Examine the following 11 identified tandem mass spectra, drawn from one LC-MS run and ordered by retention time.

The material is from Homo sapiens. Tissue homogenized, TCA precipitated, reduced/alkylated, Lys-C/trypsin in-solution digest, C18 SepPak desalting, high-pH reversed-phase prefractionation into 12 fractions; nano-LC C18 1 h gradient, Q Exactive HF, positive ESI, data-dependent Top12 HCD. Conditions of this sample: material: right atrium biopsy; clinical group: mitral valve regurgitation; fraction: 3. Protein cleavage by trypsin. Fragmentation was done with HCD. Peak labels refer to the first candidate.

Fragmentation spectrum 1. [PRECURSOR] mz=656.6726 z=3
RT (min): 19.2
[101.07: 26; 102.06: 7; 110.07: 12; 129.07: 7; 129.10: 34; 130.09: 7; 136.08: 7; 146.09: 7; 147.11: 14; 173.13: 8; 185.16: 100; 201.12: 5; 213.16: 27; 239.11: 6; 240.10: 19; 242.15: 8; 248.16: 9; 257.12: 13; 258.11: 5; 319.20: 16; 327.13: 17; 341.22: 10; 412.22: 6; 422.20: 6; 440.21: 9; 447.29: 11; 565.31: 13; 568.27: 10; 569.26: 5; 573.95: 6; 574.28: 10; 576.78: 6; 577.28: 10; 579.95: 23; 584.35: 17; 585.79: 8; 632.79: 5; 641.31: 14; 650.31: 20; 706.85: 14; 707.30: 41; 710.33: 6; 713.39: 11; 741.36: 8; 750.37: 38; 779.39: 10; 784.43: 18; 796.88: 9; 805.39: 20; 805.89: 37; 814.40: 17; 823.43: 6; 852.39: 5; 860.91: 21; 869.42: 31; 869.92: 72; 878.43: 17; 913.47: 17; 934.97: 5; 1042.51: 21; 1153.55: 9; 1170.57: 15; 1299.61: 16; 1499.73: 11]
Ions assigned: 185.16 a2 | 869.92 y15-NH3^2 | 750.37 y13^2 | 805.89 y14-NH3^2 | 129.10 y1-H2O | 869.42 y15-H2O^2 | 213.16 b2 | 101.07 immonium Q | 1042.51 y9 | 650.31 y11^2 | 805.39 y14-H2O^2 | 240.10 int(EQ-H2O) | 784.43 y7 | 878.43 y15^2 | 913.47 y8 | 814.40 y14^2 | 584.35 y5 | 1299.61 y11 | 319.20 y3 | 1170.57 y10 | 147.11 y1 | 641.31 y11-H2O^2 | 706.85 y12^2 | 257.12 int(QQ) | 110.07 immonium H | 713.39 y6 | 447.29 y4 | 1499.73 y13 | 341.22 b3 | 577.28 y10-NH3^2 | 1153.55 y10-NH3 | 248.16 y2 | 741.36 y13-H2O^2 | 173.13 int(SL-CO) | 242.15 int(IQ) | 585.79 y10^2 | 102.06 immonium E | 130.09 y1-NH3 | 576.78 y10-H2O^2 | 201.12 int(SL) | 258.11 int(EQ) | 934.97 y16^2
Best candidate: VIQQSLEQEEAEHKATK - very strong
Molecular formula: C83H138N24O31 | Stretches of unproven order: none

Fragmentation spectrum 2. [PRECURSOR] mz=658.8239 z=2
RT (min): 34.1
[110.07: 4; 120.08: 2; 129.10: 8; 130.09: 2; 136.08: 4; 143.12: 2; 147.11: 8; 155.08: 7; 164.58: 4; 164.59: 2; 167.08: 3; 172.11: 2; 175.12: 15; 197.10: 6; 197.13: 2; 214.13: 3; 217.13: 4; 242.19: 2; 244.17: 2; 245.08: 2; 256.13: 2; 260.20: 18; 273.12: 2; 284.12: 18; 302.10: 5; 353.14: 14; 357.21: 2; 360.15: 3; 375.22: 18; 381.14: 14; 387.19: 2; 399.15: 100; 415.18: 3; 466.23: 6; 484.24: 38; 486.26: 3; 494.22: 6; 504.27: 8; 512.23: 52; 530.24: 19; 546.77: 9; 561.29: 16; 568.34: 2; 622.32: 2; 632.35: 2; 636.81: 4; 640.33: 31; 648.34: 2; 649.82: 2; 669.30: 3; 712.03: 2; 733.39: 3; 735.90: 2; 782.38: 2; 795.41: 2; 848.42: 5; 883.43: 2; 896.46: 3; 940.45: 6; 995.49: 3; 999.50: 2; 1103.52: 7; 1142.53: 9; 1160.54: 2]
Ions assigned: 175.12 y1 | 1142.53 b10 | 1103.52 y9 | 940.45 y8 | 197.10 b2-NH3 | 136.08 immonium Y | 669.30 y5 | 214.13 b2 | 896.46 b8 | 782.38 y6 | 649.82 prec-H2O^2 | 795.41 b7 | 273.12 y2-NH3 | 120.08 immonium F | 648.34 b6 | 883.43 y7
Best candidate: GRYGTLFTMDR - strong
Molecular formula: C57H89N17O17S | Stretches of unproven order: G1-R2, M9-D10

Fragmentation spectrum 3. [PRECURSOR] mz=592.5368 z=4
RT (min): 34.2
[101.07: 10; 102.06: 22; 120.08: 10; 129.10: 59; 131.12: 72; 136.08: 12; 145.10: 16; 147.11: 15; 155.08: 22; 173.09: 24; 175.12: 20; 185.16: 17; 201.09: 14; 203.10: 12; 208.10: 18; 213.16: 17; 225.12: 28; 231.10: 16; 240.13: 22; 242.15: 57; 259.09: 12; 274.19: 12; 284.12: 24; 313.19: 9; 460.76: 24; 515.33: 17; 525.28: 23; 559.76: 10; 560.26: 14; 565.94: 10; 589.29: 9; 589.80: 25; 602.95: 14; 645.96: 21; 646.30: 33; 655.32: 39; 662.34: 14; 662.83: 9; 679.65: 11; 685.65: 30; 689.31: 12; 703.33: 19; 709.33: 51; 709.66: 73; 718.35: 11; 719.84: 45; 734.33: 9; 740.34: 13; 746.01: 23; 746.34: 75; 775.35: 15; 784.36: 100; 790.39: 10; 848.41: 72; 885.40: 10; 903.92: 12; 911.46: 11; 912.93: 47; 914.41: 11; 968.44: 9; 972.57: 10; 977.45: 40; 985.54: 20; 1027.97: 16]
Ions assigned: 784.36 y12^2 | 709.66 y17^3 isotope | 848.41 y13^2 | 242.15 b2 | 709.33 y17^3 | 912.93 y14^2 | 719.84 y11^2 | 977.45 y15^2 | 655.32 y10^2 | 685.65 y16^3 | 225.12 b2-NH3 | 589.80 y9^2 | 460.76 y7^2 | 173.09 int(AT) | 525.28 y8^2 | 102.06 immonium E | 155.08 int(AT-H2O) | 175.12 y1 | 1027.97 y16^2 | 231.10 int(TE) | 145.10 int(AT-CO) | 775.35 y12-H2O^2 | 662.34 y5-NH3 | 203.10 int(TE-CO) | 259.09 int(EE) | 903.92 y14-H2O^2 | 136.08 immonium Y | 565.94 y13^3 | 790.39 y6-NH3 | 101.07 immonium Q | 313.19 b3 | 968.44 y15-H2O^2
Best candidate: LQATEEKEEMEELQAYNRR - very strong
Molecular formula: C98H159N29O37S | Stretches of unproven order: L1-Q2, L13-R18

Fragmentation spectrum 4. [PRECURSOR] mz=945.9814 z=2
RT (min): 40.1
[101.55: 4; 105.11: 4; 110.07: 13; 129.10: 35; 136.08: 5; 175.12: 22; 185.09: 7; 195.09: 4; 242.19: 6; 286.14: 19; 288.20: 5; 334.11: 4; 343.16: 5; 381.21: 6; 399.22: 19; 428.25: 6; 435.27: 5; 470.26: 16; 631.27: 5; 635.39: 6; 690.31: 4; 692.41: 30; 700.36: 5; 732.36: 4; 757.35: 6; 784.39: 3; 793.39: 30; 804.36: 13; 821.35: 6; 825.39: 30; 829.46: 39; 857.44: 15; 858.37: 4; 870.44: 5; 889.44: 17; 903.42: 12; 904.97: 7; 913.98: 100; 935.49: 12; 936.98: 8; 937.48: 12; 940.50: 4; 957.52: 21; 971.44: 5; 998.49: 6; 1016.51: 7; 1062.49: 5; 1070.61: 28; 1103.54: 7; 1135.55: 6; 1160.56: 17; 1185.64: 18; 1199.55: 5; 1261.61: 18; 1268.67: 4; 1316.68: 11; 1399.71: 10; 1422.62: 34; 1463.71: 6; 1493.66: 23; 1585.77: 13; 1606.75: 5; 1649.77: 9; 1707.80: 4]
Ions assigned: 913.98 prec-CH4SO^2 | 829.46 y7 | 825.39 y14^2 | 692.41 y6 | 793.39 y14-CH4SO^2 | 1070.61 y9 | 175.12 y1 | 957.52 y8 | 1185.64 y10 | 889.44 y15^2 | 470.26 y8-H2O^2 | 857.44 y15-CH4SO^2 | 110.07 immonium H | 1585.77 y14-CH4SO | 937.48 prec-H2O^2 isotope | 1316.68 y11 | 1399.71 y12-CH4SO | 1649.77 y14 | 936.98 prec-H2O^2 | 757.35 b7-CH4SO | 428.25 b4 | 635.39 y5 | 1463.71 y12 | 998.49 b9-CH4SO | 1135.55 b10-CH4SO | 821.35 b7 | 242.19 b2 | 435.27 y3 | 1199.55 b10 | 1062.49 b9 | 700.36 y12-CH4SO^2 | 870.44 b8-CH4SO | 288.20 y2 | 732.36 y12^2 | 195.09 int(HG) | 334.11 int(GEM(ox)) | 940.50 y8-NH3
Best candidate: LKGEM(ox)MDLQHGSLFLR - strong; alternatively LKGEMM(ox)DLQHGSLFLR - very weak
Positional isomers that this scan does not fully resolve.
Molecular formula: C82H135N23O24S2 | Stretches of unproven order: G3-E4, S12-L13

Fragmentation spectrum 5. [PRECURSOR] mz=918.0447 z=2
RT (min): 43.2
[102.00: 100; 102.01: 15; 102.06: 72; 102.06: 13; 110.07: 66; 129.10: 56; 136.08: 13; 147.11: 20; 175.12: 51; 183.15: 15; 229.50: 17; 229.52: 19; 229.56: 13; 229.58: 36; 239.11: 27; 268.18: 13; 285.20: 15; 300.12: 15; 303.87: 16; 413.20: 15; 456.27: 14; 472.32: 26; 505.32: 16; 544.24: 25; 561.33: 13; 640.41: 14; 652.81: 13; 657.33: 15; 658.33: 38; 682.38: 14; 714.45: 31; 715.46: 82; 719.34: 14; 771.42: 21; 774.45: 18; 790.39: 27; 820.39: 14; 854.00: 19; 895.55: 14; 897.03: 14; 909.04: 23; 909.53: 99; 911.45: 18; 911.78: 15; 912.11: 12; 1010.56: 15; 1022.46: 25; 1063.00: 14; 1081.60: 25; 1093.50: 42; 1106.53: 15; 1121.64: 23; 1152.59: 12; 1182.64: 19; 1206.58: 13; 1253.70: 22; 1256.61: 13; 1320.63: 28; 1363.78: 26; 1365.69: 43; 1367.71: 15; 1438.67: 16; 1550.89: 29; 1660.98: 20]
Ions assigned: 909.53 prec-NH3^2 | 175.12 y1 | 714.45 y6 | 1550.89 y16 | 472.32 y4 | 1363.78 b14 | 909.04 prec-H2O^2 | 1121.64 b12 | 1660.98 b17 | 1182.64 y12 | 854.00 y17^2 | 774.45 b16^2 | 285.20 b2 | 895.55 b10 | 682.38 b14^2 | 561.33 b12^2 | 268.18 b2-NH3
Best candidate: KRALIAGGGAPEIELALR - very strong
Molecular formula: C81H143N25O23 | Stretches of unproven order: A3-A6, G7-A10, P11-E12, I13-E14, L15-A16

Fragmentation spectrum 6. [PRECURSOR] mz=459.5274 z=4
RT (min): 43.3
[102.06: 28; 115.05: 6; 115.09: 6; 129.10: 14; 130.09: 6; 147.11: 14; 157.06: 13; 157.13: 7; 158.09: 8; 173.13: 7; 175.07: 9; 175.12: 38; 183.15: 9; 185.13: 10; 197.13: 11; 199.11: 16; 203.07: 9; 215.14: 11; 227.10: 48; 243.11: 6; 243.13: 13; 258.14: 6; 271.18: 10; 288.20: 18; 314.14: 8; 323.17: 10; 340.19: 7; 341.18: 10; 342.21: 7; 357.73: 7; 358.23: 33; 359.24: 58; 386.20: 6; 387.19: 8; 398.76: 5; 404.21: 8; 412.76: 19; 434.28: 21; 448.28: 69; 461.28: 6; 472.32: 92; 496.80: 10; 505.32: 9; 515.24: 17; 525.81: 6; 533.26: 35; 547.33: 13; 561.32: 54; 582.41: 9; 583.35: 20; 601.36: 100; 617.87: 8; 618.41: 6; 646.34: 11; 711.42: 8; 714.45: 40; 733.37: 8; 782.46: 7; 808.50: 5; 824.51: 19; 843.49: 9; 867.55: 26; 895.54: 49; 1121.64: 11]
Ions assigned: 601.36 y5 | 472.32 y4 | 448.28 b10^2 | 359.24 y3 | 561.32 b12^2 | 895.54 b10 | 227.10 int(PE) | 714.45 y6 | 175.12 y1 | 102.06 immonium E | 867.55 a10 | 583.35 y5-H2O | 412.76 b9^2 | 824.51 b9 | 288.20 y2 | 199.11 int(PE-CO) | 243.13 int(EI) | 215.14 int(EI-CO) | 1121.64 b12 | 271.18 y2-NH3 | 185.13 int(AL) | 496.80 b11^2 | 843.49 y7 | 582.41 b5 | 617.87 b13^2 | 158.09 y1-NH3 | 340.19 int(PEI) | 342.21 y3-NH3 | 157.13 int(AL-CO) | 357.73 y6^2 | 243.11 int(AGGG) | 115.05 int(GG)
Best candidate: KRALIAGGGAPEIELALR - very strong
Molecular formula: C81H143N25O23 | Stretches of unproven order: K1-I5, A6-G9

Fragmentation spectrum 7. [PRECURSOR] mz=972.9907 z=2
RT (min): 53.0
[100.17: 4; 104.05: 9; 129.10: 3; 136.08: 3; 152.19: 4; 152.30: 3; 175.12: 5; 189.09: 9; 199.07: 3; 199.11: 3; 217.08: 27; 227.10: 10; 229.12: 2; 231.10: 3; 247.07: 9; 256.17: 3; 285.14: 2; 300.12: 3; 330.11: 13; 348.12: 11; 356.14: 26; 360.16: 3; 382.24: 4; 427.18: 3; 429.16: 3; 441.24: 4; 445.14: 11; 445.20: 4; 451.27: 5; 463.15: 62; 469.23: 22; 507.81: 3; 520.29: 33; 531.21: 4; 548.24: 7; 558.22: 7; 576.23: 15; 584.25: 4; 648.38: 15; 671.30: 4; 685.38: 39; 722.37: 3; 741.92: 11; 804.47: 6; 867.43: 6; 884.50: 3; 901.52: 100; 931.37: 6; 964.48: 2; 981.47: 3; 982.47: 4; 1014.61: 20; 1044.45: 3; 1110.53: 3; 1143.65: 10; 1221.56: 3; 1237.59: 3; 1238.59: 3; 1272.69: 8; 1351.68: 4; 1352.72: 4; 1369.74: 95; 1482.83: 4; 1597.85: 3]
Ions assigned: 901.52 y8 | 1369.74 y12 | 463.15 b4 | 685.38 y12^2 | 520.29 y4 | 217.08 b2 | 356.14 int(PEE) | 469.23 int(LPEE) | 1014.61 y9 | 648.38 y5 | 576.23 b5 | 330.11 b3-H2O | 741.92 y13^2 | 445.14 b4-H2O | 348.12 b3 | 1143.65 y10 | 227.10 int(PE) | 247.07 int(MD) | 189.09 a2 | 104.05 immonium M | 1272.69 y11 | 558.22 b5-H2O | 548.24 a5 | 804.47 y7 | 931.37 b8 | 175.12 y1 | 451.27 y8^2 | 382.24 int(PGVK) | 1482.83 y13 | 1352.72 y12-NH3 | 507.81 y9^2 | 1597.85 y14 | 1044.45 b9 | 199.11 int(PE-CO) | 884.50 y8-NH3 | 360.16 int(MDL) | 199.07 b2-H2O | 964.48 prec-NH3^2 | 229.12 int(DL)
Best candidate: DTMDLPEELPGVKPFTR - very strong
Molecular formula: C86H137N21O28S | Stretches of unproven order: D1-T2, G11-V12, P14-T16

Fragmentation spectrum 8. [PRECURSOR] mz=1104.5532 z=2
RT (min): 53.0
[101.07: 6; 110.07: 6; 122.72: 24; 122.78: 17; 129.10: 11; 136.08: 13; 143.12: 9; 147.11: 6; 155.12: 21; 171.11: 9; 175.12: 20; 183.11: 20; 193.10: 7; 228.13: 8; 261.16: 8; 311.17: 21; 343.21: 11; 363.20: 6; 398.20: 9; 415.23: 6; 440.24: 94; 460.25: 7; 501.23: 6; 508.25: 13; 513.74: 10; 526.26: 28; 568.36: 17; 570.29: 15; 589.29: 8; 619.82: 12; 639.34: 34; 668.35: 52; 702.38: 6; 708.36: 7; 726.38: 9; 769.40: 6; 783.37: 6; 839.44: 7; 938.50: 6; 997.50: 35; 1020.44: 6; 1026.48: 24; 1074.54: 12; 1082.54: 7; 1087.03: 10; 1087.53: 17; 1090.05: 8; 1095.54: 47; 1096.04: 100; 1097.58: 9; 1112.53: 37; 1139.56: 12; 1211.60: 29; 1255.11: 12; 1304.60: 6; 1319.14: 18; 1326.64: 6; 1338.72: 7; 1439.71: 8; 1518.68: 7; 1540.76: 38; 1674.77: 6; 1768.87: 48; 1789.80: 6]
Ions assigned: 1096.04 prec-NH3^2 | 440.24 y3 | 668.35 y5 | 1768.87 b15 | 1095.54 prec-H2O^2 | 1540.76 b13 | 1112.53 b9 | 997.50 b8 | 1211.60 y10 | 175.12 y1 | 1439.71 y12 | 101.07 immonium Q | 110.07 immonium H | 1326.64 y11 | 769.40 b6 | 783.37 y6
Best candidate: NRLQQELDDLTVDLDHQR - strong
Molecular formula: C91H150N30O34 | Stretches of unproven order: N1-E6, L10-V12, L14-D15, H16-Q17

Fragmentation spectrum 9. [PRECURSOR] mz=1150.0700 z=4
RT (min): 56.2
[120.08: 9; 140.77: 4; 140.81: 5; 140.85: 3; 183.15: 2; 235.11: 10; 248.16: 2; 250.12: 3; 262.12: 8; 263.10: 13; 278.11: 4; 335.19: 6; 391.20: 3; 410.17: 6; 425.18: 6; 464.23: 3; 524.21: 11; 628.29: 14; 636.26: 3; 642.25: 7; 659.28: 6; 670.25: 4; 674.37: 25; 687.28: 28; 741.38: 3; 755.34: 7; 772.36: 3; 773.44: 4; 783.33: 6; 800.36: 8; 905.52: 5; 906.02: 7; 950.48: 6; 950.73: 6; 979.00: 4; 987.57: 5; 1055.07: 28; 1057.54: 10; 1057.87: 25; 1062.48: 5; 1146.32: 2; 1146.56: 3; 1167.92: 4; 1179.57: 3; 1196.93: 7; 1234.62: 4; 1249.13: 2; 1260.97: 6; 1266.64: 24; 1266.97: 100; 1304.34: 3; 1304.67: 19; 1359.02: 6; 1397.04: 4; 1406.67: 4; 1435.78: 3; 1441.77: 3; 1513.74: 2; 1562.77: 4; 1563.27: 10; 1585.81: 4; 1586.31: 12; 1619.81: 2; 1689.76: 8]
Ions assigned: 1266.97 y34^3 isotope | 1055.07 y19^2 | 687.28 b5 | 674.37 y6 | 1057.87 y28^3 isotope | 1266.64 y34^3 | 628.29 int(PLSSQD) | 263.10 b2 | 1586.31 y28^2 isotope | 524.21 b4 | 235.11 a2 | 1057.54 y28^3 | 120.08 immonium F | 800.36 b6 | 906.02 y16^2 isotope | 783.33 b6-NH3 | 410.17 b3 | 335.19 y3 | 425.18 int(FNY) | 659.28 a5 | 987.57 y9 | 905.52 y16^2 | 670.25 b5-NH3 | 1585.81 y28^2 | 773.44 y7 | 391.20 int(NYL) | 1304.34 y35^3 | 464.23 y4 | 1441.77 y13 | 772.36 a6 | 248.16 y2
Best candidate: DFFNYLPLSSQDPAPVREC(cam)HDPSDRLVPELDTIVPLESTK - strong
Molecular formula: C204H314N52O67S | Stretches of unproven order: D1-F2, P7-D12, P13-D21, P22-D24, R25-V27, P28-D31, T32-I33, P35-L36, T39-K40

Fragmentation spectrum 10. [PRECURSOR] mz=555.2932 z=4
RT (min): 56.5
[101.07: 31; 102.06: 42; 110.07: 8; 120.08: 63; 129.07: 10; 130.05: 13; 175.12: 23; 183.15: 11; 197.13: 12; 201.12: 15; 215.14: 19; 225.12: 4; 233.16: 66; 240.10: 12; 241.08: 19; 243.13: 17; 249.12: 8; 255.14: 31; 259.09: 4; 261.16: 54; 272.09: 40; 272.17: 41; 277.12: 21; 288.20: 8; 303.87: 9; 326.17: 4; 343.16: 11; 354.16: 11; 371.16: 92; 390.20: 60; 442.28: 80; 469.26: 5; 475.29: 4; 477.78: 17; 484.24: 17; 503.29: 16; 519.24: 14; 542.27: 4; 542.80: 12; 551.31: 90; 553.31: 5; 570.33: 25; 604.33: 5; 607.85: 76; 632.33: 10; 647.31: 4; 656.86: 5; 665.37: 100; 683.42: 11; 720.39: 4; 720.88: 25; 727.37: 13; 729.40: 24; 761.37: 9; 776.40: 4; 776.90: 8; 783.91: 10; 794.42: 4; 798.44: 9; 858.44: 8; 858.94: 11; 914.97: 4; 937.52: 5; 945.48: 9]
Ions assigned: 665.37 y11^2 | 551.31 y9^2 | 442.28 y4 | 607.85 y10^2 | 233.16 a2 | 120.08 immonium F | 390.20 b3 | 261.16 b2 | 102.06 immonium E | 272.17 y2 | 255.14 y2-NH3 | 101.07 immonium Q | 570.33 y5 | 720.88 y12-NH3^2 | 729.40 y12^2 | 175.12 y1 | 277.12 int(FE) | 241.08 int(EE-H2O) | 215.14 int(EL-CO) | 243.13 int(EL) | 477.78 y8^2 | 503.29 b4 | 519.24 int(FELE) | 542.80 y9-NH3^2 | 683.42 y6 | 858.94 y14^2 isotope | 632.33 b5 | 761.37 b6 | 798.44 y7 | 249.12 int(FE-CO) | 858.44 y14^2 | 604.33 a5 | 469.26 y8-NH3^2 | 656.86 y11-NH3^2 | 937.52 y8-NH3 | 553.31 y5-NH3 | 475.29 a4 | 259.09 int(EE) | 225.12 int(EL-H2O) | 914.97 y15^2 | 720.39 y12-H2O^2
Best candidate: LFELEEQDLFRDIQGLPR - very strong
Molecular formula: C100H156N26O31 | Stretches of unproven order: L1-F2, G15-L16

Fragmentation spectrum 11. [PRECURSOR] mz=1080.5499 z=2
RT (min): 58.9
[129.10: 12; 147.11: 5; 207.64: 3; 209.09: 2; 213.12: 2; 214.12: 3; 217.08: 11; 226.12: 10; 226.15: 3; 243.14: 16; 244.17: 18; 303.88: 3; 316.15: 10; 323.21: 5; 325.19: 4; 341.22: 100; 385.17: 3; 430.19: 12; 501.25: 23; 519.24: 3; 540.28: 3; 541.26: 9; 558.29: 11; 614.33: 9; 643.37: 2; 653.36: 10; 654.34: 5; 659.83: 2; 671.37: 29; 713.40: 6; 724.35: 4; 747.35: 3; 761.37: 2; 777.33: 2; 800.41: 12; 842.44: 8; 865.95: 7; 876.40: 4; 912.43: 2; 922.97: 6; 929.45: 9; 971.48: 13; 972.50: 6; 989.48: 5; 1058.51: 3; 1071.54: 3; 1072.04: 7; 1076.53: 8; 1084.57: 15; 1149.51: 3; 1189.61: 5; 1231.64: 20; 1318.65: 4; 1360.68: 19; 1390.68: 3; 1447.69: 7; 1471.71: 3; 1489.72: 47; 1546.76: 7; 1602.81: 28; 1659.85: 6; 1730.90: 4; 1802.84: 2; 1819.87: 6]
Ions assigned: 341.22 y3 | 1489.72 y12 | 671.37 b6 | 1602.81 y13 | 501.25 y4 | 1231.64 y10 | 1360.68 y11 | 244.17 y2 | 243.14 int(NK) | 1084.57 y9 | 971.48 y8 | 129.10 y1-H2O | 800.41 b7 | 430.19 b4 | 217.08 b2 | 558.29 b5 | 653.36 b6-H2O | 316.15 b3 | 614.33 y5 | 929.45 b8 | 541.26 b5-NH3 | 842.44 y7 | 1076.53 b9 | 1447.69 b12 | 1072.04 prec-NH3^2 | 865.95 y14^2 | 1546.76 b13 | 713.40 y6 | 972.50 y16^2 | 1819.87 b15 | 1659.85 b14 | 922.97 y15^2 | 654.34 b6-NH3 | 323.21 y3-H2O | 1189.61 b10 | 147.11 y1 | 724.35 b12^2 | 1730.90 y14 | 1318.65 b11 | 226.15 y2-H2O | 214.12 int(VN) | 1071.54 prec-H2O^2 | 519.24 int(IEEF) | 1471.71 y12-H2O | 540.28 b5-H2O | 1058.51 b9-H2O | 1802.84 b15-NH3 | 912.43 b8-NH3 | 643.37 a6 | 659.83 b11^2
Best candidate: TDVNKIEEFLEEVLC(cam)PPK - very strong
Molecular formula: C96H154N22O32S | Stretches of unproven order: T1-D2